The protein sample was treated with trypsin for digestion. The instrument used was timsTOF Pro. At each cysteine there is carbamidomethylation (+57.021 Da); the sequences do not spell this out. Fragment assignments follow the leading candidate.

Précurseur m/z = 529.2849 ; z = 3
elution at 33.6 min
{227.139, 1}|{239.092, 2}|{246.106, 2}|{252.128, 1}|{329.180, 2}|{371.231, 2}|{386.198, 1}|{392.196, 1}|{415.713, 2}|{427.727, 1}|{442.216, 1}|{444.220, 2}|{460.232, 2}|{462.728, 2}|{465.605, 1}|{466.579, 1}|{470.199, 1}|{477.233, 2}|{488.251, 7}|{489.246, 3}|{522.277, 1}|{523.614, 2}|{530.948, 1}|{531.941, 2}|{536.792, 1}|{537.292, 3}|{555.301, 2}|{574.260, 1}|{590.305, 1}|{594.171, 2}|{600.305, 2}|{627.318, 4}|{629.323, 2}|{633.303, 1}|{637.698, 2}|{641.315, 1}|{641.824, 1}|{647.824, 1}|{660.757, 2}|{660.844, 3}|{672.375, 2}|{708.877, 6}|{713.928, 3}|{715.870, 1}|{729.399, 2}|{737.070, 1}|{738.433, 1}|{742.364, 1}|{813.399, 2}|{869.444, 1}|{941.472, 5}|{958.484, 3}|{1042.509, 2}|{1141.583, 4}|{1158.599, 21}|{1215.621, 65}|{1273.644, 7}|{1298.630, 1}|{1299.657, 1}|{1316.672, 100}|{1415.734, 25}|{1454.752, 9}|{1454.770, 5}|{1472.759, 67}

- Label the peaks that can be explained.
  [(488.251, "y4"), (415.713, "y6^2 +WR"), (958.484, "y7 +Q"), (1158.599, "y9 +SL"), (1215.621, "y10 +G"), (1316.672, "y11 +T"), (1415.734, "y12 +V"), (1472.759, "y13 +G"), (371.231, "b4"), (627.318, "y5-NH3"), (813.399, "y6-NH3"), (1141.583, "y9-NH3"), (1299.657, "y11-NH3"), (1454.752, "y13-H2O"), (523.614, "precursor-NH3^3"), (246.106, "internal-TGS"), (329.180, "internal-SLQ")]

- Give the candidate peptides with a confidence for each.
  LGVTGSLQWRPTDR (prob. 99%)

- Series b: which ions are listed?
  b4.

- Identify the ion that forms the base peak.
  m/z 1316.672 is identified as y11, representing the last 11 residues (TGSLQWRPTDR), charge 1+.

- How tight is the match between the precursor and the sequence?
  The deviation from the calculated m/z of 529.2864 is -2.8 ppm.